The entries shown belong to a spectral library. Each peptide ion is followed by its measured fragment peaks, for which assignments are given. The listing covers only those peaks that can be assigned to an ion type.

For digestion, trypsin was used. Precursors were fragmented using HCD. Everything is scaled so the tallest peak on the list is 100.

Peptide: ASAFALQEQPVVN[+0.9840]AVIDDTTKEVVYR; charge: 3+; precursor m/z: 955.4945
120.081	28	imm F
169.134	59	int PV-CO
175.119	23	y(1)
185.129	13	int AL
197.129	59	int PV
212.103	76	b(3)-H2O
219.113	28	int AF
230.114	30	b(3)
240.098	16	int QE-H2O
242.150	38	int LQ
258.109	38	int QE
286.139	23	int VN[+0.9840]A
288.134	14	int SAF-H2O
290.150	24	int AFA
296.197	40	int PVV
306.146	16	int SAF
313.188	16	int ALQ
325.187	19	int QPV
338.182	20	y(2)
349.188	32	a(4)
359.172	68	b(4)-H2O
368.157	14	int QEQ-H2O
377.182	56	b(4)
386.168	28	int QEQ
411.224	41	int PVVN[+0.9840]
420.225	17	y(3)-NH3
430.209	28	b(5)-H2O
437.251	23	y(3)
448.219	41	b(5)
482.261	29	int PVVN[+0.9840]A
533.311	16	a(6)
536.320	23	y(4)
543.293	26	b(6)-H2O
561.304	30	b(6)
581.329	13	int PVVN[+0.9840]AV
665.364	17	y(5)
689.364	15	b(7)
754.902	40	y(13)++
812.416	64	y(14)++
861.951	49	y(15)++
960.011	100	y(17)++
995.552	37	y(8)
1015.034	30	y(18)-H2O++
1015.531	52	y(18)-NH3++
1110.581	39	y(9)
1225.608	55	y(10)
1338.691	71	y(11)
1437.757	56	y(12)
1508.796	60	y(13)
1623.824	92	y(14)
1722.892	29	y(15)
1919.009	20	y(17)
ID confidence: 0.99

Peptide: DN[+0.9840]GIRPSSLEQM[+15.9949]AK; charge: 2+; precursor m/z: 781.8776
102.056	7	imm E
129.103	29	y(1)-H2O
130.087	11	y(1)-NH3
147.113	25	y(1)
201.124	19	y(2)-NH3
218.150	24	y(2)
301.187	15	y(3)-CH4SO
365.186	10	y(3)
557.268	17	b(5)
634.852	39	y(12)-CH4SO++
666.851	21	y(12)++
692.365	32	y(13)-CH4SO++
724.365	22	y(13)++
749.879	100	prec-CH4SO++
828.385	8	b(8)
941.468	13	b(9)
942.486	14	y(9)-CH4SO
1006.493	7	y(9)
1070.514	34	b(10)
1170.577	9	a(11)
1198.573	19	b(11)
ID confidence: 0.99